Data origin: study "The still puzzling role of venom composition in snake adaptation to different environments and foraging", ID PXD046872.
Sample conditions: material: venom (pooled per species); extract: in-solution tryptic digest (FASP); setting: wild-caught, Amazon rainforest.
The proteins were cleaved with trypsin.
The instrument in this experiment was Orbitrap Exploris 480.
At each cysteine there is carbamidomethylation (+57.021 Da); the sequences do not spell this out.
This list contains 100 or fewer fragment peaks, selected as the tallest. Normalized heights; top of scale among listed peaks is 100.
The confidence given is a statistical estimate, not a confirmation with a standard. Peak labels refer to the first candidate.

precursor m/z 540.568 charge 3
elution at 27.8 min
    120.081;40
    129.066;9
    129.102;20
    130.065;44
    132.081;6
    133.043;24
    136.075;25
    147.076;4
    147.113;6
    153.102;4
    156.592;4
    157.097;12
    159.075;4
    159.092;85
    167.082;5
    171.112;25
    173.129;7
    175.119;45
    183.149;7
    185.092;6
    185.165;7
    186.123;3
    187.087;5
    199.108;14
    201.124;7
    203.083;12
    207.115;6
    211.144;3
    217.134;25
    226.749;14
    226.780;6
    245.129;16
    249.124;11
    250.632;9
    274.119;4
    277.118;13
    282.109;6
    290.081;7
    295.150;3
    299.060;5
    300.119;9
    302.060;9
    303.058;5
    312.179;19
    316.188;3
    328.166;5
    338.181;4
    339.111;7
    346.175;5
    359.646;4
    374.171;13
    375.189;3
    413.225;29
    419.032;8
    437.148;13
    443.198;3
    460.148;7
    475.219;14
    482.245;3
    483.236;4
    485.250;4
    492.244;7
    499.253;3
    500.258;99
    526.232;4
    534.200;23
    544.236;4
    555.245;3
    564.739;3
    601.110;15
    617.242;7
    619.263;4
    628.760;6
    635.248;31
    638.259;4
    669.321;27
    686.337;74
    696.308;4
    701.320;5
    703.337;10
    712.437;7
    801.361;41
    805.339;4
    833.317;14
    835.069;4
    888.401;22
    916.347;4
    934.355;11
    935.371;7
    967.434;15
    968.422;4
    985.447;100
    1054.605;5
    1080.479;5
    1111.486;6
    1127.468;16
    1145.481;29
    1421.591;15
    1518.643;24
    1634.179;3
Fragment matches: y1 at 175.12 | y2 at 312.18 | y2²⁺ at 156.59 | y3 at 413.23 | y3²⁺ at 207.12 | y4 at 500.26 | y4²⁺ at 250.63 | y5 at 686.34 | y6 at 801.36 | y7 at 888.40 | y8 at 985.45 | y9 at 1145.48 | y11 at 1421.59 | y12 at 1518.64 | b2 at 199.11 | b3 at 346.18 | b4 at 475.22 | b5 at 635.25 | b8 at 934.36 | y2-NH3 at 295.15 | y4-H2O at 482.25 | y4-NH3 at 483.24 | y8-H2O at 967.43 | y8-NH3 at 968.42 | y9-H2O at 1127.47 | y10-H2O²⁺ at 628.76 | b3-H2O at 328.17 | b5-H2O at 617.24 | b8-H2O at 916.35 | a2 at 171.11 | internal PS-CO at 157.10 | internal PS-H2O at 167.08 | internal PS at 185.09 | internal PF-CO at 217.13 | internal PF at 245.13 | internal FE-CO at 249.12 | internal WS at 274.12 | internal FE at 277.12 | internal PSD-H2O at 282.11 | internal EC at 290.08 | internal PSD at 300.12 | internal PFE at 374.17 | internal FEC at 437.15 | internal CPSD at 460.15 | internal PFEC at 534.20 | immonium F at 120.08 | immonium C(cam) at 133.04 | immonium W at 159.09
ID: TPFECPSDWSTHR (99%)
Modified residues: only the fixed ones
Monoisotopic mass: 1618.6834 Da
Cleavages seen: 12 of 12
Observed mass: 1618.682 Da
Specificity: one end was not made by the enzyme
Order not fixed by the main ion series: none